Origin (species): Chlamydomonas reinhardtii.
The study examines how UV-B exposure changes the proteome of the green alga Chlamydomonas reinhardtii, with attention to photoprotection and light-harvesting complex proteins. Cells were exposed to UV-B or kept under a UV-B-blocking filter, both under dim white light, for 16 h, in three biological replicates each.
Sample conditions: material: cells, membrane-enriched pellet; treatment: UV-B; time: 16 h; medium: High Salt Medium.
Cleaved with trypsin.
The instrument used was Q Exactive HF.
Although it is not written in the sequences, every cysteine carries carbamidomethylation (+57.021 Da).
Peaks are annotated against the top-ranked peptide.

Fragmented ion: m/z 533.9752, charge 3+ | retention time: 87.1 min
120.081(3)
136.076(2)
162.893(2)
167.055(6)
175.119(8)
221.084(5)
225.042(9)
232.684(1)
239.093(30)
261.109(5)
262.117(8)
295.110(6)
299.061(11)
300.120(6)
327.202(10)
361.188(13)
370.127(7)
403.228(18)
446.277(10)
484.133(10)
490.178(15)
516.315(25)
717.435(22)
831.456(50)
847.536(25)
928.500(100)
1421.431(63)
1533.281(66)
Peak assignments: y1 +R (175.119) | y3 +VE (403.228) | y4 +L (516.315) | y7 +DSL (831.456) | y8 +P (928.500) | b3 +VLN (327.202) | int. PDS (300.120) | int. NFV (361.188) | F immonium (120.081)
Call: VLNFVVPDSLLVER, high, 90%
Chemical formula: C74H122N18O21
Theoretical neutral mass: 1598.9032 Da
Error: +0.4 ppm
Share of listed intensity explained: 43%
Bonds covered: 6 of 13
Protein match: adenylate kinase (CHLRE_12g557600v5, A0A2K3D5Q3)
Protein positions: 138-151
Organism: Chlamydomonas reinhardtii
Observed mass: 1598.904 Da